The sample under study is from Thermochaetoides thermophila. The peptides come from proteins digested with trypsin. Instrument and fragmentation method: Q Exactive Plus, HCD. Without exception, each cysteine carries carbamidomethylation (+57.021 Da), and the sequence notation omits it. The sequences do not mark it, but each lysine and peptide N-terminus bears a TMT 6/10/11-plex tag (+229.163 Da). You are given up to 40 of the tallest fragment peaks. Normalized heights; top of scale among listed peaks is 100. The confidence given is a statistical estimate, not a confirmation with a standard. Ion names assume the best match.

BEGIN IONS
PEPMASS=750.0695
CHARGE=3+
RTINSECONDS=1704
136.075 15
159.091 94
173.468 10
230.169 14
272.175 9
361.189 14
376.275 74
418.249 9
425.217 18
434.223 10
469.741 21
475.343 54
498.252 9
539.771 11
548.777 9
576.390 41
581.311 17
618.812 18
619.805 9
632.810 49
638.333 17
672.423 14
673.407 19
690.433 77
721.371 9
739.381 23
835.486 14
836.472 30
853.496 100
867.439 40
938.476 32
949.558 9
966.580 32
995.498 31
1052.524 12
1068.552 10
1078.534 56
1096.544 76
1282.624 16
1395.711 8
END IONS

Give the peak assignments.
136.075 [immonium Y]; 159.091 [immonium W]; 230.169 [whole tag]; 376.275 [y1]; 418.249 [b2]; 475.343 [y2]; 576.390 [y3]; 581.311 [b3]; 638.333 [b4]; 672.423 [y4-H2O]; 673.407 [y4-NH3]; 690.433 [y4]; 721.371 [b5-H2O]; 739.381 [b5]; 835.486 [y5-H2O]; 836.472 [y5-NH3]; 853.496 [y5]; 867.439 [b6]; 938.476 [b7]; 949.558 [y6-NH3]; 966.580 [y6]; 995.498 [b8]; 1068.552 [a9]; 1078.534 [b9-H2O]; 1096.544 [b9]; 1282.624 [b10]; 1395.711 [b11]

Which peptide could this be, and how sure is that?
STYGTQAGTWLYNTVK
Match confidence: 99%

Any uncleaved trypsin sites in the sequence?
No site was missed.

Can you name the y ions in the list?
y1, y2, y3, y4, y5 and y6.